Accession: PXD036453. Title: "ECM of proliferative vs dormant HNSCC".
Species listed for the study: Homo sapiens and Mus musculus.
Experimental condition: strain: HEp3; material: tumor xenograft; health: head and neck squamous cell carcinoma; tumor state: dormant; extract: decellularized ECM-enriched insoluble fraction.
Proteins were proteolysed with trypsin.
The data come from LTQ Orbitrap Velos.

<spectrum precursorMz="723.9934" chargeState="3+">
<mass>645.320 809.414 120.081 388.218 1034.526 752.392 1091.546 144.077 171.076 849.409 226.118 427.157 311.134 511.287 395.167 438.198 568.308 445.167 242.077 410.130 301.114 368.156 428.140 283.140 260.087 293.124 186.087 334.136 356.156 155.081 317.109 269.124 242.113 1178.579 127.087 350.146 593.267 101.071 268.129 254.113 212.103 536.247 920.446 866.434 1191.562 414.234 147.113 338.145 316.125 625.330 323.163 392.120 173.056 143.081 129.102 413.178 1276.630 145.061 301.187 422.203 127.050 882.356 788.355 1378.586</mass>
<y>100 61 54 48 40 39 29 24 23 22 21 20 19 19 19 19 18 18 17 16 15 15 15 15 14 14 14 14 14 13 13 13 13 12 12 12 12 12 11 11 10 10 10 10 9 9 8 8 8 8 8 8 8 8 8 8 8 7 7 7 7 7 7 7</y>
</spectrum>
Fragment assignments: {"y1 +K": 147.113, "y4 +P[Oxidation]GA": 388.218, "y7 +P[Oxidation]GS": 645.320, "y7^2": 323.163, "y9 +GF": 849.409, "y10 +A": 920.446, "y13 +P[Oxidation]GT": 1191.562, "b2 +GS": 145.061, "b3 +D": 260.087, "b4 +G": 317.109, "b5 +Q": 445.167, "b10": 882.356, "b16": 1378.586, "y1-H2O": 129.102, "b2-H2O": 127.050, "b3-H2O": 242.077, "b5-H2O": 427.157, "b5-NH3": 428.140, "internal P[Oxidation]GA": 242.113, "internal P[Oxidation]GP": 268.129, "internal DGQ": 301.114, "internal GQP[Oxidation]G": 356.156, "internal P[Oxidation]GPP[Oxidation]G": 438.198, "immonium Q": 101.071, "immonium F": 120.081}
Best candidate: GSDGQP[Oxidation]GPP[Oxidation]GPP[Oxidation]GTAGFP[Oxidation]GSP[Oxidation]GAK
Certainty: 65%
Could also be: other 35%